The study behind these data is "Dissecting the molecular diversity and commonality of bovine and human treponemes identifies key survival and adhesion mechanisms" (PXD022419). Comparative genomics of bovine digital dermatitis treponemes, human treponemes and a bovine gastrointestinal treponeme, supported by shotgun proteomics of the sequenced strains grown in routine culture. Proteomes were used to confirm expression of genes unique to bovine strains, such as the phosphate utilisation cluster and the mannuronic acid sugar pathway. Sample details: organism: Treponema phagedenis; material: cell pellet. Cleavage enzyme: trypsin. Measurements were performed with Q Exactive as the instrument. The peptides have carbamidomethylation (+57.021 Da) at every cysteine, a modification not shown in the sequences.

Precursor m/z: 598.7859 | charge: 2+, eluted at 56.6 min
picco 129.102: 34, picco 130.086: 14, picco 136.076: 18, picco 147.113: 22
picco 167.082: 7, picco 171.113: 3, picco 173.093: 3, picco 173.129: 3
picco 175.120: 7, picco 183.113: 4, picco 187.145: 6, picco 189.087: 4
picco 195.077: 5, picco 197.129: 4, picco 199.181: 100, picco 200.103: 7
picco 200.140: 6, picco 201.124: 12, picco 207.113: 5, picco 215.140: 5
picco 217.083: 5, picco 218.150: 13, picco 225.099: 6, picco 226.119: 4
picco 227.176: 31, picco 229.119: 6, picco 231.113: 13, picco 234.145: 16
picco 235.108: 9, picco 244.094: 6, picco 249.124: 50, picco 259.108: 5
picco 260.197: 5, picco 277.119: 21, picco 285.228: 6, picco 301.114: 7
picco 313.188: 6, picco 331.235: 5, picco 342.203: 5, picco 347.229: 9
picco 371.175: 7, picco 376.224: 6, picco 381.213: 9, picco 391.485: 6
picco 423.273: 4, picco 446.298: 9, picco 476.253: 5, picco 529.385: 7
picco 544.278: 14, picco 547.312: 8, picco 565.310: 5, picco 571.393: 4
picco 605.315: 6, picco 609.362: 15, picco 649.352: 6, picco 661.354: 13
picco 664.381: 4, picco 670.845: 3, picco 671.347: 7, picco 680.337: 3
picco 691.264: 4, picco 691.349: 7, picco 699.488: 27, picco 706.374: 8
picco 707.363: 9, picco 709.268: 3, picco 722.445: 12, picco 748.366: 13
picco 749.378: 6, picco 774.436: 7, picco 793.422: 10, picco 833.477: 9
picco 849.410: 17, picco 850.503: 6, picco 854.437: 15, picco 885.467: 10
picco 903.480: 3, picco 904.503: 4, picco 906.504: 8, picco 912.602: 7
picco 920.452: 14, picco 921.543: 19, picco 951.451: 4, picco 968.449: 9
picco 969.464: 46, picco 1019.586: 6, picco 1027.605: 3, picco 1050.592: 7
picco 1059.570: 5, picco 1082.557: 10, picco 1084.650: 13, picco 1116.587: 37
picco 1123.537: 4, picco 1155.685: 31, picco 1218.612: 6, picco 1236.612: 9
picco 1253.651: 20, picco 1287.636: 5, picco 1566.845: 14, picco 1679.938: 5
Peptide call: EFATGFYFSK (prob. 0.99)
Calculated mass: 1195.5550 Da
Error: +1.9 ppm
Observed mass: 1195.557 Da
Ion assignments: 129.10 is y1-H2O | 130.09 is y1-NH3 | 136.08 is imm. Y | 147.11 is y1 | 234.15 is y2 | 249.12 is a2 | 259.11 is b2-H2O | 277.12 is b2 | 381.21 is y3 | 544.28 is y4 | 691.35 is y5 | 748.37 is y6 | 849.41 is y7 | 920.45 is y8
Further peaks fit a co-eluting peptide: IILLSHGGVEINSEIAK/3 at m/z 598.34, with 218.15 is y2 | 227.18 is b2 | 331.24 is y3 | 547.31 is y5 | 661.35 is y6 | 774.44 is y7 | 903.48 is y8 | 1019.59 is b10 | 1059.57 is y10 | 1116.59 is y11 | 1253.65 is y12 | 1566.85 is y15 | 1679.94 is y16